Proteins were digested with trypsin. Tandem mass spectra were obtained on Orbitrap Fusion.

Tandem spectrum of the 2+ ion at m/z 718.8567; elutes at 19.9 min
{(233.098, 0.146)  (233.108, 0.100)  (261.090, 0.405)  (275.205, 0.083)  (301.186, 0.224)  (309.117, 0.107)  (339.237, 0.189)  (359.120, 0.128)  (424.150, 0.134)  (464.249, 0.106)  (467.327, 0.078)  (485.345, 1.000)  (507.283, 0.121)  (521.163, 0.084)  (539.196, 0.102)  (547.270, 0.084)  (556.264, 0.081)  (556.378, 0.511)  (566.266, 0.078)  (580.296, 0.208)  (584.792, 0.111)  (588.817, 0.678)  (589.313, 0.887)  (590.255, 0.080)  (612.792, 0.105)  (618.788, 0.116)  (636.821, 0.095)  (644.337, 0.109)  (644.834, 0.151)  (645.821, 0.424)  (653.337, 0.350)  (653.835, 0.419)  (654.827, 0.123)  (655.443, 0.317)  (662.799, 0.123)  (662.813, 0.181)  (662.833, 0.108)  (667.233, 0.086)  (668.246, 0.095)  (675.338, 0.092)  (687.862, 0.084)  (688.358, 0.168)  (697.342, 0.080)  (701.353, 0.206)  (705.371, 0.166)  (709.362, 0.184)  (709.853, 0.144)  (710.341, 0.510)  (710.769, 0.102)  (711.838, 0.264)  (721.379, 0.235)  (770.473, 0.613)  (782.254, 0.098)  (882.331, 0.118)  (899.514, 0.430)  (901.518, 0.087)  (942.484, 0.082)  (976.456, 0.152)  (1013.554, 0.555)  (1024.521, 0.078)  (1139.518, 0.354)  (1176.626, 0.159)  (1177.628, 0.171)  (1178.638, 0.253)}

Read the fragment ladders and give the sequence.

Since the precursor at m/z 718.8567 has charge 2+, its neutral mass is 1435.699 Da.

y series, read from the C-terminus, starting from water plus a proton (19.018):
y2 275.205: +256.187 = maybe K + K
y4 485.345: +210.140 = a gap that fits L/I + P (order open)
y5 556.378: +71.033 = A
y6 655.443: +99.065 = V
y7 770.473: +115.030 = D
y8 899.514: +129.041 = E
y9 1013.554: +114.040 = N
y10 1176.626: +163.072 = Y
From the last y ion to the whole peptide (MH+): 260.08 = a gap that fits E + M (order open)

b series (read from the N-terminus; start 1.007, a proton):
b2 261.090: +260.083 = a gap that fits E + M (order open)
b3 424.150: +163.060 = Y
b5 667.233: +243.083 = a gap that fits D + Q, or E + N, or G + W (order open)
b6 782.254: +115.021 = D

Reading, N- to C-terminus: {260.083}YNEDVA{210.140}{256.187} (unresolved stretches are given as masses).

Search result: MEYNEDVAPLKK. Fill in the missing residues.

ME weighs 260.083, for the gap of 260.083.
PL weighs 210.137, for the gap of 210.140.
KK weighs 256.190, for the gap of 256.187.
Calculated mass 1435.702 Da; observed 1435.699 Da.

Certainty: 0.99
Explained peaks:
y2+ +KK: 275.205
y4+ +PL: 485.345
y5+ +A: 556.378
y6+ +V: 655.443
y7+ +D: 770.473
y8+ +E: 899.514
y9+ +N: 1013.554
y9++: 507.283
y10+ +Y: 1176.626
y10++: 588.817
y11++ +E: 653.337
b2+ +ME: 261.090
b3+ +Y: 424.150
b5+ +NE: 667.233
b6+ +D: 782.254
y10-NH3++: 580.296
y11-H2O++: 644.337
y11-NH3++: 644.834
b4-NH3+: 521.163
a2+: 233.098
precursor-H2O++: 709.853
precursor-NH3++: 710.341
internal PLK: 339.237
internal NED: 359.120
y10++ isotope: 589.313
y11++ isotope: 653.835
y10+ isotope: 1177.628